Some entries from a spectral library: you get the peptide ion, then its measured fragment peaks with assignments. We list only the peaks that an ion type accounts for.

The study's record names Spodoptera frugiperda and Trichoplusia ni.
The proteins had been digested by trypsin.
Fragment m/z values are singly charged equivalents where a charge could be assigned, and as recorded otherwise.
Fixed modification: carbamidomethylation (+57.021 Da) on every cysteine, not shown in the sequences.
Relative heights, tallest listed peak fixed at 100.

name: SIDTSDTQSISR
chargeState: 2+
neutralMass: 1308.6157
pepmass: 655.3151
MZ: [158.0922,171.0761,173.1284,175.1189,183.1127,189.0869,199.0709,201.1232,212.1027,216.0977,217.0818,229.1175,230.1131,245.1242,262.1508,286.1031,298.1370,304.1138,316.1497,375.2351,399.1876,417.1985,462.2674,573.3011,590.3264,691.3726,788.3954,789.3782,806.3983,875.4193,893.4310,976.4650,994.4794,1091.4930,1109.5059]
I: [2,3,100,9,1,5,3,19,1,1,8,3,2,2,8,3,1,2,7,2,1,1,7,1,5,21,1,2,14,4,21,2,21,11,45]
ion: ["y1-NH3","internal TS-H2O","a2","y1","b2-H2O","internal TS","internal DT-H2O","b2","internal TQ-H2O","internal QS","internal DT","internal ID","internal TQ","y2-NH3","y2","internal DTS-H2O","b3-H2O","internal DTS","b3","y3","b4-H2O","b4","y4","y5-NH3","y5","y6","y7-H2O","y7-NH3","y7","y8-H2O","y8","y9-H2O","y9","y10-H2O","y10"]
Confidence in the match: 99%

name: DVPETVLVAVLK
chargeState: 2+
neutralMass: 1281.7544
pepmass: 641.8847
MZ: [129.1022,130.0862,143.1170,147.1127,171.1124,173.1284,183.1127,185.1645,187.1076,199.1076,201.1236,213.0860,213.1593,215.1024,227.1024,231.0968,242.1862,260.1966,270.1809,284.1963,294.1437,296.1955,310.1392,312.1551,312.2270,314.2068,328.1503,359.2647,383.2646,413.2768,427.2185,430.3020,443.2487,529.3704,540.3038,639.3704,741.5226,824.5638,842.5692,953.6016,971.6117,1050.6562,1068.6653]
I: [16,12,1,28,3,3,2,3,100,74,4,2,5,11,74,2,4,28,6,9,1,1,15,3,2,6,33,13,15,5,13,25,3,20,16,11,22,1,75,8,38,28,55]
ion: ["y1-H2O","y1-NH3","internal VA-CO","y1","internal VA","internal TV-CO","internal TV-H2O","internal VL-CO","a2","internal PE-CO","internal TV","internal ET-H2O","internal VL","b2","internal PE","internal ET","y2-H2O","y2","internal VAV","internal LVA","b3-H2O","internal TVL-H2O","internal PET-H2O","b3","internal VLV","internal TVL","internal PET","y3","internal VLVA","y4-NH3","internal VPET","y4","internal ETVL","y5","internal PETVL","internal PETVLV","y7","y8-H2O","y8","y9-H2O","y9","y10-H2O","y10"]
Confidence in the match: 99%

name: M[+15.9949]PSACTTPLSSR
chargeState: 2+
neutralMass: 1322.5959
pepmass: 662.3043
MZ: [112.0870,133.0432,158.0925,175.1191,181.0955,245.0957,349.1836,559.3224,660.3690,761.4179,921.4424,992.4847,1061.5125,1079.5153]
I: [15,24,21,100,55,36,18,66,23,45,63,63,34,55]
ion: ["imm R-NH3","imm C(cam)","y1-NH3","y1","b2-CH4SO","b2","y3","y5","y6","y7","y8","y9","y10-H2O","y10"]
Confidence in the match: 99%